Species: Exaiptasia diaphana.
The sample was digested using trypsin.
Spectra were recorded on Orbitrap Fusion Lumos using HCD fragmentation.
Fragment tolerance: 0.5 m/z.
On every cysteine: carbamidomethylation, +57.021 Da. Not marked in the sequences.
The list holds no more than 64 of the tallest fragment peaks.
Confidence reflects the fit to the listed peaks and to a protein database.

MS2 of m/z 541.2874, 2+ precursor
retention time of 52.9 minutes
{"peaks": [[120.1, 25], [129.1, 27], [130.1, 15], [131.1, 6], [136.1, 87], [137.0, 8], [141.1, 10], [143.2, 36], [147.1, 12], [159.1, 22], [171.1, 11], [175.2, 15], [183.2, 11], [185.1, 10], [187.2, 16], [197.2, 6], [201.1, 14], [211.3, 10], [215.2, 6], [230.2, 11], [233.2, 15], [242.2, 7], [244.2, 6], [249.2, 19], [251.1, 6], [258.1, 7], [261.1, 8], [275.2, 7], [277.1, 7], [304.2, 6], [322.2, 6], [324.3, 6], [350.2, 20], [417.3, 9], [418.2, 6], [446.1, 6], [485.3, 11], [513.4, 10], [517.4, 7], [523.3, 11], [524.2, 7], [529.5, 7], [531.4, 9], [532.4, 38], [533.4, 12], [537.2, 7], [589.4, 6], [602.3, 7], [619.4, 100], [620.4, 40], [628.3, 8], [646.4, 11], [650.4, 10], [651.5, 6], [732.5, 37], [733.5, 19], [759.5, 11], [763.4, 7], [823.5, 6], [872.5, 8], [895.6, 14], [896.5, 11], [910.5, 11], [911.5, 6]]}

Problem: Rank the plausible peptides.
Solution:
  ADYISPLFR: 99%

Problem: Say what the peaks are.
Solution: 175.2 is y1, 619.4 is y5, 732.5 is y6, 895.6 is y7, 187.2 is b2, 350.2 is b3, 304.2 is y2-H2O, 417.3 is y3-H2O, 159.1 is a2, 120.1 is immonium F, 136.1 is immonium Y, 620.4 is y5 isotope, 733.5 is y6 isotope